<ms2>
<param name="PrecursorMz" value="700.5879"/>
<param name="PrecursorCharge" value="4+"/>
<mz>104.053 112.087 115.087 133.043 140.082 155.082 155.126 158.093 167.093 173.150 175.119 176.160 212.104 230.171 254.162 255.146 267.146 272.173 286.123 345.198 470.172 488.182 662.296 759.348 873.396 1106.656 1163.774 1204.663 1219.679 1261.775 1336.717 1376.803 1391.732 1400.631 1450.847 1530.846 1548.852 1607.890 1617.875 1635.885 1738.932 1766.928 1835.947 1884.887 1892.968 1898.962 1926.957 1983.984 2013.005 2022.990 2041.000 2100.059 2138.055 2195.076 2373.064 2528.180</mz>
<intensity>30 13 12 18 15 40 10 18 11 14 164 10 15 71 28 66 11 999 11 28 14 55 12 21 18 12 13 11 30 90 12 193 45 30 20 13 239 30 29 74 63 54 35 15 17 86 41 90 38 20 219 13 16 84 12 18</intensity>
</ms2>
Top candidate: [TMT6plex]-DSK[TMT6plex]K[TMT6plex]DDGDSMC[Carbamidomethyl]GGPGMSDPR - 99%
Modifications: a TMT 6/10/11-plex tag on the N-terminus, a TMT 6/10/11-plex tag on K3, a TMT 6/10/11-plex tag on K4 and carbamidomethylation on C11
Chemical formula: C104[13C]12H190N29[15N]3O41S3
Monoisotopic mass: 2798.3242 Da
Mass error: -0.6 ppm
Cleavages seen: 13 of 19
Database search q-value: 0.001
From protein: CLIP-associating protein 2 (CLASP2, O75122)
Protein positions: 966-985
Neutral mass: 2798.322 Da
Ion assignments: {"104.053": "Imm-M", "112.087": "Imm-R-NH3", "133.043": "Imm-C(cam)", "155.082": "int. GP", "158.093": "y1-NH3", "175.119": "y1", "212.104": "int. GGP", "230.171": "cleaved tag", "254.162": "y2-H2O", "255.146": "y2-NH3", "272.173": "y2", "286.123": "int. PGM", "345.198": "b1", "488.182": "int. PGMSD", "662.296": "y6", "759.348": "y7", "873.396": "y9", "1261.775": "b5", "1376.803": "b6", "1530.846": "b8-H2O", "1548.852": "b8", "1607.890": "a9", "1617.875": "b9-H2O", "1635.885": "b9", "1738.932": "a10", "1766.928": "b10", "1898.962": "a11", "1926.957": "b11", "1983.984": "b12", "2013.005": "a13", "2022.990": "b13-H2O", "2041.000": "b13", "2138.055": "b14", "2195.076": "b15", "2528.180": "b18"}

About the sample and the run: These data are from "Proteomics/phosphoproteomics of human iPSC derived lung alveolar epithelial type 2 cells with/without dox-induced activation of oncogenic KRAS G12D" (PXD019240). organism=Homo sapiens. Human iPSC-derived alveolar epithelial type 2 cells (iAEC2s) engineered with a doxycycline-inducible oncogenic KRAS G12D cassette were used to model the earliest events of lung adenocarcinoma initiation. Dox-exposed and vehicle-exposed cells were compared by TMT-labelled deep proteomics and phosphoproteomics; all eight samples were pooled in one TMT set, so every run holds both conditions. Recorded for this sample: strain: iPSC line with NKX2-1 GFP and SFTPC tdTomato reporters; material: iPSC-derived alveolar epithelial type 2 cells; genotype: doxycycline-inducible KRAS G12D in AAVS1; extract: whole proteome; tmt mix: doxycycline vs vehicle. Digestion of the proteins employed trypsin. MS instrument: Q Exactive HF-X. Fragments with a clear isotope pattern were recalculated as singly charged ions.